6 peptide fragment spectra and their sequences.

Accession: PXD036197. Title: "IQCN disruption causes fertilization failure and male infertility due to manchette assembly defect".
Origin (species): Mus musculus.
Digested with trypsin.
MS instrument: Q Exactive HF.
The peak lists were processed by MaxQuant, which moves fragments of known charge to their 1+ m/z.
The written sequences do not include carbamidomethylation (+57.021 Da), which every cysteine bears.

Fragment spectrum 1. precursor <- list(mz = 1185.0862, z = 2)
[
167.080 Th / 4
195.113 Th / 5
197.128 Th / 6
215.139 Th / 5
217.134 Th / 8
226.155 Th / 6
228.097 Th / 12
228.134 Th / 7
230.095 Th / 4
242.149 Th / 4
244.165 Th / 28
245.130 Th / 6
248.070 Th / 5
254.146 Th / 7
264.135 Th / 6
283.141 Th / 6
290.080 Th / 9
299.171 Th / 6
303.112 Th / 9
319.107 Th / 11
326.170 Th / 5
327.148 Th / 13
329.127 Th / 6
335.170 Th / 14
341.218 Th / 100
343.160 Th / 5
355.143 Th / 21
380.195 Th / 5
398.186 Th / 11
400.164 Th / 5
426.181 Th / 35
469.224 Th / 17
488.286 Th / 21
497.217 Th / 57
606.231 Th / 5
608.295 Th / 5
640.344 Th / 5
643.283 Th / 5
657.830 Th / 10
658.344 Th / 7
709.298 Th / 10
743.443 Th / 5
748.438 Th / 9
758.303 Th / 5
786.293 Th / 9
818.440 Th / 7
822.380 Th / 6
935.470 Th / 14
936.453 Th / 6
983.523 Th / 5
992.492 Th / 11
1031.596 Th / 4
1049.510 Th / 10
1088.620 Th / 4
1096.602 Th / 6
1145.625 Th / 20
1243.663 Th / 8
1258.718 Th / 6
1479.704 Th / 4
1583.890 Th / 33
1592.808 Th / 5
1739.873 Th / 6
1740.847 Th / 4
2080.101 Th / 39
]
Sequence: ECPPCAAPDLLGGPSVFIFPPK
Confidence: fairly confident
Chemical formula: C109H165N25O30S2 | Mass error: -0.7 ppm | Bond coverage: 10 of 21 | Residues the ladder does not order: E1-C2, P3-A7, P8-L10, P14-V16, F17-I18, P21-K22
Peak identities:
244.165,y2
341.218,y3
488.286,y4
748.438,y6
1031.596,y9
1088.620,y10
1145.625,y11
1258.718,y12
1583.890,y15
2080.101,y20
290.080,b2
786.293,b7
226.155,y2-H2O
983.523,y19-NH3^2+
228.134,int. LGG
303.112,int. CAA
326.170,int. PDL
329.127,int. PCA
355.143,int. CPP
400.164,int. PCAA
426.181,int. PPCA
497.217,int. PPCAA

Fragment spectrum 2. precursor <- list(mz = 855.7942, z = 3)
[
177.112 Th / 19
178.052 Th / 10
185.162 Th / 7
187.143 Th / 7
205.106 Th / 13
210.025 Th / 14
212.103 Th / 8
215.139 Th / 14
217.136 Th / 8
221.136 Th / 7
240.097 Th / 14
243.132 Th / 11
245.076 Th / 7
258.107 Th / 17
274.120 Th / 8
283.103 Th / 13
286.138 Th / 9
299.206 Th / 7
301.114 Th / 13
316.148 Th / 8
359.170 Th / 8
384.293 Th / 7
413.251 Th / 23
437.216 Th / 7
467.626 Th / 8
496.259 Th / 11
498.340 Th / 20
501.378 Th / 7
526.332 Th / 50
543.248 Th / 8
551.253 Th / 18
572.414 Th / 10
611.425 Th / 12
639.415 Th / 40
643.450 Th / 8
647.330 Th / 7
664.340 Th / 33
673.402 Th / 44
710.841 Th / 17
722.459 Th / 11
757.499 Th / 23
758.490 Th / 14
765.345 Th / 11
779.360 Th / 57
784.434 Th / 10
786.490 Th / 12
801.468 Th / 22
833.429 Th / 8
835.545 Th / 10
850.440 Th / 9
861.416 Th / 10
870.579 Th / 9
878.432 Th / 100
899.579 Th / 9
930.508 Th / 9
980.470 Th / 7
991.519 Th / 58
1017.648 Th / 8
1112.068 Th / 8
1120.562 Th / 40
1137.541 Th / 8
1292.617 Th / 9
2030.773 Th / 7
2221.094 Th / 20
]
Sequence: LGEHNINVLEGNEQFIDAAKIIK
Confidence: fairly confident
Chemical formula: C114H185N31O36 | Mass error: +0.4 ppm | Bond coverage: 8 of 22 | Species: Mus musculus | Residues the ladder does not order: L1-H4, N7-I16, I21-K23
Peak identities:
187.143,y3^2+
501.378,y4
572.414,y5
643.450,y6
758.490,y7
437.216,b4
551.253,b5
664.340,b6

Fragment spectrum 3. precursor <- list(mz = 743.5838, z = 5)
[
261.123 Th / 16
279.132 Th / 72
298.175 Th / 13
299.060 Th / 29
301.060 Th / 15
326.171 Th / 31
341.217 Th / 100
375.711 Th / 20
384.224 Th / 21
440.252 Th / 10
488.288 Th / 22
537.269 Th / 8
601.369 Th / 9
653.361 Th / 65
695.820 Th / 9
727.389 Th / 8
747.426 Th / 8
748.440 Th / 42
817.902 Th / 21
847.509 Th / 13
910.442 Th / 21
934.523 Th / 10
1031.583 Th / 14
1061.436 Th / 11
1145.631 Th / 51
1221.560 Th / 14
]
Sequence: VPITQNPCPPLKECPPCAAPDLLGGPSVFIFPPK
Confidence: fairly confident
Chemical formula: C170H265N41O46S3 | Mass error: +0.2 ppm | Bond coverage: 10 of 33 | Residues the ladder does not order: V1-N6, P7-C8, P9-C14, P15-L23, P26-S27, P32-K34
Peak identities:
341.217,y3
488.288,y4
601.369,y5
748.440,y6
847.509,y7
1031.583,y9
1145.631,y11
653.361,b6
910.442,b8
817.902,b14^2+
326.171,int. PDL
440.252,int. PITQ

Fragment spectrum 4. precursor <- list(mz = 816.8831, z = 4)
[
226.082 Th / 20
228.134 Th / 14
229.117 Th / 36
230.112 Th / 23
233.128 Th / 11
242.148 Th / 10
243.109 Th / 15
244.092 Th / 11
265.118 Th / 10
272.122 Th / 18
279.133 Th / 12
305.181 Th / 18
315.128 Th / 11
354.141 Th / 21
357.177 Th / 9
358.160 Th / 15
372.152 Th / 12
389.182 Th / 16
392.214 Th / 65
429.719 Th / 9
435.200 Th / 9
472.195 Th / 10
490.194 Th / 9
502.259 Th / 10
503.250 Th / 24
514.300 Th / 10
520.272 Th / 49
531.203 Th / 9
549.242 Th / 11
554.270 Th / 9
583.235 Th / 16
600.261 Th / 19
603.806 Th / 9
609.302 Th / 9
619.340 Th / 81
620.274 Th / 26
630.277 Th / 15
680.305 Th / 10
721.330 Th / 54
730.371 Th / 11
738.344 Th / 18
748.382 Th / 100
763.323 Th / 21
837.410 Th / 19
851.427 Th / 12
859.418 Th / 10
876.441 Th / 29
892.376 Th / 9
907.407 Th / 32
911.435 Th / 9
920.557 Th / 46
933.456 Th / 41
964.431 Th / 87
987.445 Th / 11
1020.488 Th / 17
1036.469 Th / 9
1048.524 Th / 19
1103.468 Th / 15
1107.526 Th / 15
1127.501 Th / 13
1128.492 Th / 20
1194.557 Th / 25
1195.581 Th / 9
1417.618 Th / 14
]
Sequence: DIENQYETQITQIEHEVSSSGQEVQSSAK
Confidence: confident
Chemical formula: C135H214N38O56 | Mass error: -1.0 ppm | Bond coverage: 14 of 28 | Species: Homo sapiens | Residues the ladder does not order: D1-I2, N4-Q5, E7-V17, S27-K29
Peak identities:
305.181,y3
392.214,y4
520.272,y5
619.340,y6
748.382,y7
876.441,y8
933.456,y9
1020.488,y10
1107.526,y11
554.270,y11^2+
1194.557,y12
229.117,b2
358.160,b3
600.261,b5
763.323,b6
502.259,y5-H2O
503.250,y5-NH3
730.371,y7-H2O
859.418,y8-NH3
429.719,y8-H2O^2+
583.235,b5-NH3
1103.468,b9-H2O
226.082,int. EN-H2O
228.134,int. VQ
230.112,int. TQ
242.148,int. QI
243.109,int. NQ
244.092,int. EN
315.128,int. GQE
354.141,int. ENQ-H2O
357.177,int. IEN
372.152,int. ENQ

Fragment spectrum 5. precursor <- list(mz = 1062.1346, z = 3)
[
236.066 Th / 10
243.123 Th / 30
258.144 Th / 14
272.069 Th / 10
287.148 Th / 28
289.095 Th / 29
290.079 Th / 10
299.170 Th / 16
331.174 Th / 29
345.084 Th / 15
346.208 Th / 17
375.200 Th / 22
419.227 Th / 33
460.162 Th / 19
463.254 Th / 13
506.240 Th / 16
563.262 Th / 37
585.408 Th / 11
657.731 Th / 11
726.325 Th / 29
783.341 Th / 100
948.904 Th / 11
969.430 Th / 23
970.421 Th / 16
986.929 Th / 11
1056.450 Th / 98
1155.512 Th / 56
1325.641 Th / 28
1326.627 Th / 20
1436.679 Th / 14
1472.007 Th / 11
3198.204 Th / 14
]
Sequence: DSCQGDSGGPVVCNGQLQGIVSWGYGCAQK
Confidence: fairly confident
Chemical formula: C131H202N40O47S3 | Mass error: +0.4 ppm | Bond coverage: 9 of 29 | Residues the ladder does not order: D1-Q18, G19-I20, A28-K30
Peak identities:
346.208,y3
506.240,y4
563.262,y5
726.325,y6
783.341,y7
969.430,y8
1056.450,y9
1155.512,y10
1325.641,y12
258.144,y2-NH3
1436.679,y13-NH3
345.084,b3-H2O
289.095,int. CQ
299.170,int. GQL
460.162,int. CNGQ

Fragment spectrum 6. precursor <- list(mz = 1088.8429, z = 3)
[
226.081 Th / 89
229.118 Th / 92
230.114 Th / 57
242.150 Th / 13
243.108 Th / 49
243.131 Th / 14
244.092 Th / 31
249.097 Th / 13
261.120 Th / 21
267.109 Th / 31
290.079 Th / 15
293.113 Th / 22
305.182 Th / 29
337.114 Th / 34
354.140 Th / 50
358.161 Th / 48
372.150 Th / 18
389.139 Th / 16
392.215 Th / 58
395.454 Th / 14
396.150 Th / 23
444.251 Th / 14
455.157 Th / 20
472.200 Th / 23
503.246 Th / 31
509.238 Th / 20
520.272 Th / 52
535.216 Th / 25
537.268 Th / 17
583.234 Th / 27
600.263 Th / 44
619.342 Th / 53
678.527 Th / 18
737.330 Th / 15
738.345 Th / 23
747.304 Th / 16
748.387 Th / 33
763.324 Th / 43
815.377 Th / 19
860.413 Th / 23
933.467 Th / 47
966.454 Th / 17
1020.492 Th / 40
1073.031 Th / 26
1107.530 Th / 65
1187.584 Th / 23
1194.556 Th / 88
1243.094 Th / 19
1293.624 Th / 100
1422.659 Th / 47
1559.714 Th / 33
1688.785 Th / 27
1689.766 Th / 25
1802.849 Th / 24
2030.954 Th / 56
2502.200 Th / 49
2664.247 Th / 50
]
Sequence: DIENQYETQITQIEHEVSSSGQEVQSSAK
Confidence: confident
Chemical formula: C135H214N38O56 | Mass error: +0.1 ppm | Bond coverage: 19 of 28 | Species: Homo sapiens | Residues the ladder does not order: D1-I2, E7-I10, T11-I13, G21-Q22, S27-K29
Peak identities:
305.182,y3
392.215,y4
520.272,y5
619.342,y6
748.387,y7
933.467,y9
1020.492,y10
1107.530,y11
1194.556,y12
1293.624,y13
1422.659,y14
1559.714,y15
1688.785,y16
2030.954,y19
2502.200,y23
229.118,b2
358.161,b3
472.200,b4
600.263,b5
763.324,b6
503.246,y5-NH3
1243.094,y23-NH3^2+
583.234,b5-NH3
226.081,int. EN-H2O
230.114,int. TQ
242.150,int. QI
243.108,int. NQ
243.131,int. IE
244.092,int. EN
249.097,int. EH-H2O
267.109,int. EH
293.113,int. YE
354.140,int. ENQ-H2O
372.150,int. ENQ
396.150,int. EHE
509.238,int. IEHE
535.216,int. ENQY